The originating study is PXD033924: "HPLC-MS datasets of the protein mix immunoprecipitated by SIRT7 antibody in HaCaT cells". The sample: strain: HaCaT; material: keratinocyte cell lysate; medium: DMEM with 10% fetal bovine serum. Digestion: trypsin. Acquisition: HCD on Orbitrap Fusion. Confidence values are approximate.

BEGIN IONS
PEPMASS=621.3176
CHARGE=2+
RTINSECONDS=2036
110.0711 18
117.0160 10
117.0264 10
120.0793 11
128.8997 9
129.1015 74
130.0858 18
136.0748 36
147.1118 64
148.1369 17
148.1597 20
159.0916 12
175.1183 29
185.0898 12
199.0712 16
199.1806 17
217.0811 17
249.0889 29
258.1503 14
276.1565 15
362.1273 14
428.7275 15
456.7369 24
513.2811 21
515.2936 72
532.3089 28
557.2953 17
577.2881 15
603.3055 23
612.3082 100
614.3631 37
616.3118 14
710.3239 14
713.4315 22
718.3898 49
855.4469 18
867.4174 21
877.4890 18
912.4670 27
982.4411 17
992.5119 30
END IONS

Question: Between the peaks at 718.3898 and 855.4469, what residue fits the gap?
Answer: Peak-to-peak difference 137.0571; matches histidine (H), residue mass 137.0589.

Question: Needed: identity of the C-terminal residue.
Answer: K (lysine).

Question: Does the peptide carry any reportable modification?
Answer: Nope.

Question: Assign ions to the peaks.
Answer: 147.1118 -> y1 +K, 532.3089 -> y5, 718.3898 -> y6 +W, 855.4469 -> y7 +H, 912.4670 -> y8 +G, 456.7369 -> y8(2+), 513.2811 -> y9(2+) +L, 217.0811 -> b2 +ES, 710.3239 -> b6, 982.4411 -> b9 +SQG, 129.1015 -> y1-H2O, 130.0858 -> y1-NH3, 199.0712 -> b2-H2O, 612.3082 -> prec-H2O(2+), 110.0711 -> imm(H), 159.0916 -> imm(W)

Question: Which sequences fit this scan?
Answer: ESLGHWSQGLK (confidence 0.99)

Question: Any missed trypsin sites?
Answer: The peptide contains none.

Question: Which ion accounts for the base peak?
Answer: It is prec-H2O(2+) at m/z 612.3082: the whole peptide after loss of water.